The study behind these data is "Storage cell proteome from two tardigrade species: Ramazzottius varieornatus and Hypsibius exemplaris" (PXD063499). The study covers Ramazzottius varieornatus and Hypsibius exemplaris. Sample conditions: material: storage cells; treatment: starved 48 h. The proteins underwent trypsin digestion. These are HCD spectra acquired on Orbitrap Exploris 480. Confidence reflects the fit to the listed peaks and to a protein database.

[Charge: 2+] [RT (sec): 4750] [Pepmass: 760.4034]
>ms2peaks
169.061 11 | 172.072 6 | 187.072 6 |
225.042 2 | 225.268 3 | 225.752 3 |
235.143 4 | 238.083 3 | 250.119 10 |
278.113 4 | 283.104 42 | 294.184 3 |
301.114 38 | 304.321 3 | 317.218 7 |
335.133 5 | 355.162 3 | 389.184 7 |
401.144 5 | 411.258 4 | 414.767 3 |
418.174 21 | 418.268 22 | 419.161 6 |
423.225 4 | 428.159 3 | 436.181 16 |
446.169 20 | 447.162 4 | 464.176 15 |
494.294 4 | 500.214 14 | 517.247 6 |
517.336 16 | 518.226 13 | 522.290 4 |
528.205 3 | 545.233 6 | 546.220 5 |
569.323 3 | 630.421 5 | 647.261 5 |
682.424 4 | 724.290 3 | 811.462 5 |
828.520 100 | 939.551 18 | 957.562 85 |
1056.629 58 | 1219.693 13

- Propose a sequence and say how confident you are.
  {"EGNYVEPTIVTGLK": "99%"}

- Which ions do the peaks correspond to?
  y8	828.520
y9	957.562
y10	1056.629
b3-H2O	283.104
b3	301.114
y4	418.268
b4-H2O	446.169
y9-H2O	939.551
a4	436.181
y5	517.336
b4	464.176
y11	1219.693
b2-H2O	169.061
int. NY-CO	250.119
y3	317.218
int. GN	172.072
b2	187.072
b5-H2O	545.233
int. GNY	335.133
y6	630.421
b5-NH3	546.220
int. NY	278.113
int. PTIV	411.258
y8²⁺	414.767

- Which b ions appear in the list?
  b2, b3 and b4.

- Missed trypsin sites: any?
  No, none.